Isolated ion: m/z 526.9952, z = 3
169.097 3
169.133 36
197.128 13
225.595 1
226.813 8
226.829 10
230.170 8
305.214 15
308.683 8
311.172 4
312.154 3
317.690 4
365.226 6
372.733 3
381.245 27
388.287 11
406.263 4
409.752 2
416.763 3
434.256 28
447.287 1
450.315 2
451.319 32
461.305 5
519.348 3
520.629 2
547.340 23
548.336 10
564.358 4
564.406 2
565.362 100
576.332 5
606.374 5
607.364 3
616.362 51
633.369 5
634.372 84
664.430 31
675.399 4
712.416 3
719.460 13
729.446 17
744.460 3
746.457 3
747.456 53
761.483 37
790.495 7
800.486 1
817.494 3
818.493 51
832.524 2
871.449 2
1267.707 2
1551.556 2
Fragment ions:
169.097 → internal-AP
169.133 → internal-PV-CO
197.128 → internal-PV
305.214 → tag ion
311.172 → internal-PVN
372.733 → y4-NH3^2+
381.245 → y4^2+
406.263 → a1
416.763 → y5^2+
434.256 → b1
451.319 → y1
519.348 → a2
547.340 → b2
548.336 → y2-NH3
564.358 → y8-H2O^2+
565.362 → y2
606.374 → a3
616.362 → b3-H2O
634.372 → b3
664.430 → y3
719.460 → a4
729.446 → b4-H2O
744.460 → y4-NH3
747.456 → b4
761.483 → y4
790.495 → a5
800.486 → b5-H2O
818.493 → b5
832.524 → y5
First choice: [TMTpro]-EISLAPVNK[TMTpro]
Confidence: very high, 99%
Also possible: none
PTMs: a TMTpro tag on the N-terminus and a TMTpro tag on K9 | Elemental formula: C59[13C]14H125N13[15N]4O20 | Calculated monoisotopic mass: 1577.9638 Da | Precursor error: -0.0 ppm | Measured neutral mass: 1577.964 Da | Order taken from the database: none

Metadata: Enzyme used for proteolysis: trypsin. Note that the instrument was Orbitrap Fusion Lumos.